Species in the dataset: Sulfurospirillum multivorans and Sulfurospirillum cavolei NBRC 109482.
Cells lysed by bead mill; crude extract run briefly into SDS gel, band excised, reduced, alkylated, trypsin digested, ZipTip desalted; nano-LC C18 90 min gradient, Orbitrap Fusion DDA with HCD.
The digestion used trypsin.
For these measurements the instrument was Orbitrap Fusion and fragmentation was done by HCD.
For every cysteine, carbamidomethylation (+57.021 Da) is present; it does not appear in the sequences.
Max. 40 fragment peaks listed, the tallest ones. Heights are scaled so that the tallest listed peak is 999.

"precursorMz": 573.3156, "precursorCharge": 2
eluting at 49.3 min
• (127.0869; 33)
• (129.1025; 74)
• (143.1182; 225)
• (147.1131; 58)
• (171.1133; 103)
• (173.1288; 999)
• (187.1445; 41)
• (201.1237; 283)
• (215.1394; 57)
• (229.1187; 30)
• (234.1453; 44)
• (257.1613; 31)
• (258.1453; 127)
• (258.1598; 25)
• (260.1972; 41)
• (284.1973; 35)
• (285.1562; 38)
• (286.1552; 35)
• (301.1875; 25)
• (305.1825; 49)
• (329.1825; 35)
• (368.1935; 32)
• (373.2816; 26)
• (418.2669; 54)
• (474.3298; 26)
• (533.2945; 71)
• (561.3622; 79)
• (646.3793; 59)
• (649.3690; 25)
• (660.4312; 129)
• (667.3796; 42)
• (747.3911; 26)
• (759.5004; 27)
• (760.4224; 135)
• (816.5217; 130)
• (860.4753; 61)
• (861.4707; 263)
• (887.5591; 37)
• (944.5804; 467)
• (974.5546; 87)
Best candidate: VWLEITQEK (confidence 90%)
Modifications: none; Cleavages seen: 3 of 8; Source protein: Bacteriophage T5 Orf172 DNA-binding domain-containing protein (SMUL_2941, A0AA86AQP5); Organism: Sulfurospirillum multivorans; Order taken from the database: V1-W2, E4-E8
Ions assigned:
y1-H2O: 129.10
y1: 147.11
y2-H2O: 258.15
a2: 258.16
b2: 286.16
y6: 747.39
y7: 860.48
Likely interfering peptide: TVGAGVVSTIIK, charge 2, m/z 572.85; its peaks: b2 201.12, y2 260.20, b4 329.18, y3 373.28, y4 474.33, y5 561.36, y6 660.43, y7 759.50, y8 816.52, y9 887.56, y10 944.58